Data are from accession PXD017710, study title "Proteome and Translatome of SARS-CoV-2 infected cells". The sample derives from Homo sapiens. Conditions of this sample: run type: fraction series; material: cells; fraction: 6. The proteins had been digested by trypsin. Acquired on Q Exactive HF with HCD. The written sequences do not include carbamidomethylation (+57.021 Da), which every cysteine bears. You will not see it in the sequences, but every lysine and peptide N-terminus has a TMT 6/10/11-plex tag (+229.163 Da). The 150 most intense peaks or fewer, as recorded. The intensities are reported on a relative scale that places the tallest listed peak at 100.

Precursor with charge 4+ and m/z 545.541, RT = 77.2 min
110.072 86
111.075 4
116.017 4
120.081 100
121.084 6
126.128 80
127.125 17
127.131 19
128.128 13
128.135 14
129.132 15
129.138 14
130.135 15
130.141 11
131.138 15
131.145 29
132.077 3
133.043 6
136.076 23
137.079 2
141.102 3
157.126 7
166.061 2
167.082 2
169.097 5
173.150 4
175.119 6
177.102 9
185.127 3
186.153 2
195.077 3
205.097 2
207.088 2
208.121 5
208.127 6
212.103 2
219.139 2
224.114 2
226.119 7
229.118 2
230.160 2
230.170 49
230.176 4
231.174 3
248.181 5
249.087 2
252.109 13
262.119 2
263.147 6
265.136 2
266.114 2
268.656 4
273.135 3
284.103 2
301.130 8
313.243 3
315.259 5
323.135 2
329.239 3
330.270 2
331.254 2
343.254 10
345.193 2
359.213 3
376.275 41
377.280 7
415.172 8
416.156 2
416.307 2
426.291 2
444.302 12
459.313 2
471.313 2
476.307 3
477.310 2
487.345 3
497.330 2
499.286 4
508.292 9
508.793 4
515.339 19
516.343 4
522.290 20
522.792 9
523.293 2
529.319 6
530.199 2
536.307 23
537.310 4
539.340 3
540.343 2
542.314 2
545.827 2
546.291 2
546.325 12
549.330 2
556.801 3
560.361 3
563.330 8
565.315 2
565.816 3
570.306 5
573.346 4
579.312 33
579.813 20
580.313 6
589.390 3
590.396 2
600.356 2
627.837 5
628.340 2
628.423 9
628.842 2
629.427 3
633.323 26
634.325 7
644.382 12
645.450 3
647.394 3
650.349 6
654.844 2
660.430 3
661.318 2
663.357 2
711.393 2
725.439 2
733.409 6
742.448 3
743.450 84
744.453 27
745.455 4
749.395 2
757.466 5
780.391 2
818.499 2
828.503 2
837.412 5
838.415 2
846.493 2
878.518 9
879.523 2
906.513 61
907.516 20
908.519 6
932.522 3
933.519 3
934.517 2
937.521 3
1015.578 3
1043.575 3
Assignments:
| m/z | ion |
|---|---|
| 376.275 | y1 |
| 536.307 | y2 |
| 268.656 | y2++ |
| 650.349 | y3 |
| 343.254 | b1 |
| 444.302 | b2 |
| 515.339 | b3 |
| 628.423 | b4 |
| 743.450 | b5 |
| 906.513 | b6 |
| 1043.575 | b7 |
| 522.290 | b7++ |
| 579.312 | b8++ |
| 627.837 | b9++ |
| 663.357 | b10++ |
| 633.323 | y3-NH3 |
| 780.391 | y4-NH3 |
| 837.412 | y5-NH3 |
| 426.291 | b2-H2O |
| 497.330 | b3-H2O |
| 725.439 | b5-H2O |
| 570.306 | b8-H2O++ |
| 654.844 | b10-NH3++ |
| 315.259 | a1 |
| 416.307 | a2 |
| 487.345 | a3 |
| 878.518 | a6 |
| 1015.578 | a7 |
| 141.102 | internal PA-CO |
| 169.097 | internal PA |
| 177.102 | internal GF-CO |
| 185.127 | internal AL |
| 205.097 | internal GF |
| 212.103 | internal NP |
| 224.114 | internal HN-CO |
| 226.119 | internal PAG |
| 229.118 | internal LD |
| 252.109 | internal HN |
| 262.119 | internal FN |
| 273.135 | internal YH-CO |
| 301.130 | internal YH |
| 415.172 | internal YHN |
| 416.156 | internal DYH |
| 530.199 | internal DYHN |
| 110.072 | immonium H |
| 120.081 | immonium F |
| 133.043 | immonium C(cam) |
| 136.076 | immonium Y |
| 230.170 | whole tag |
| 126.128 | tag reporter |
| 127.125 | tag reporter |
| 127.131 | tag reporter |
| 128.128 | tag reporter |
| 128.135 | tag reporter |
| 129.132 | tag reporter |
| 129.138 | tag reporter |
| 130.135 | tag reporter |
| 130.141 | tag reporter |
| 131.138 | tag reporter |
| 131.145 | tag reporter |
| 111.075 | immonium H M+1 |
| 121.084 | immonium F M+1 |
| 137.079 | immonium Y M+1 |
| 231.174 | whole tag M+1 |
| 377.280 | y1 M+1 |
| 516.343 | b3 M+1 |
| 522.792 | b7++ M+1 |
| 523.293 | b7++ M+2 |
| 537.310 | y2 M+1 |
| 579.813 | b8++ M+1 |
| 580.313 | b8++ M+2 |
| 628.340 | b9++ M+1 |
| 628.842 | b9++ M+2 |
| 629.427 | b4 M+1 |
| 634.325 | y3-NH3 M+1 |
| 744.453 | b5 M+1 |
| 745.455 | b5 M+2 |
| 838.415 | y5-NH3 M+1 |
| 879.523 | a6 M+1 |
| 907.516 | b6 M+1 |
| 908.519 | b6 M+2 |
Match: LTALDYHNPAGFNCK
Certainty: 0.99
Alternatives: -
Modified residues: only the fixed ones | Formula: C92[13C]8H153N23[15N]2O27S | Monoisotopic mass: 2178.1298 Da | Matched intensity: 83% | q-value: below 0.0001 | Protein match: RNA transcription, translation and transport factor protein (RTRAF, Q9Y224) | Position in protein: 6-20 | Protein's organism: Homo sapiens | Precursor neutral mass: 2178.135 Da | Residues whose order the peaks leave open: G11-F12